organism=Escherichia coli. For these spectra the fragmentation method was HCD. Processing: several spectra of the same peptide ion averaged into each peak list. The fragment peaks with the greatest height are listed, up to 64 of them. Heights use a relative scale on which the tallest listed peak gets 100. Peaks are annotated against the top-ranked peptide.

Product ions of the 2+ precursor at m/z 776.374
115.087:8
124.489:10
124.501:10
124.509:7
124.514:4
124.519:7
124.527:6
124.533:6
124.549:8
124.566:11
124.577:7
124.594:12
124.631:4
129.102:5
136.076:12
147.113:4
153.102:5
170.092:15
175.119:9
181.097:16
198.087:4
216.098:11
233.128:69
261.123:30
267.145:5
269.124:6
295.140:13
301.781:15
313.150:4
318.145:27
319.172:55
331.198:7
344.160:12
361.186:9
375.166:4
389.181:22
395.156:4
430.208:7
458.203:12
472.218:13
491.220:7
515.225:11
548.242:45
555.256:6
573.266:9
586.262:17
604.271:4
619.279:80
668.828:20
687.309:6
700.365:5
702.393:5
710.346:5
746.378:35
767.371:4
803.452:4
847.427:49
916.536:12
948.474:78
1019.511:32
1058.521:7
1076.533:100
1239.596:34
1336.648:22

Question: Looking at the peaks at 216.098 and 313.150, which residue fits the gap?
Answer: The spacing of 97.052 matches proline (P), whose residue mass is 97.053.

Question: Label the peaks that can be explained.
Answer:
136.076  imm. Y
175.119  y1
198.087  b3-H2O
216.098  b3
233.128  int. PY-CO
261.123  int. PY
295.140  b4-H2O
313.150  b4
318.145  int. PYG
319.172  y3
389.181  int. PYGA
458.203  b5-H2O
491.220  y5
515.225  b6-H2O
548.242  y6
586.262  b7-H2O
604.271  b7
619.279  y7
668.828  y14++
687.309  b8-H2O
710.346  y15-H2O++
746.378  y8
767.371  parent-H2O++
847.427  y9
948.474  y10
1019.511  y11
1058.521  y12-H2O
1076.533  y12
1239.596  y13
1336.648  y14

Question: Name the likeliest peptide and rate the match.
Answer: GGTPYGATTI(me)AGGDGSR (confident, 99%)

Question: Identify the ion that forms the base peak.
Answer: m/z 1076.533 is y12: the last 12 residues (GATTIAGGDGSR), charge 1+.

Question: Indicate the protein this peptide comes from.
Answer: NAD(P)H dehydrogenase (quinone) (wrbA, P0A8G6), residues 156 to 172.

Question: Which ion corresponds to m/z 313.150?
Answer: At m/z 313.150: b4, corresponding to the first 4 residues (GGTP), charge 1+.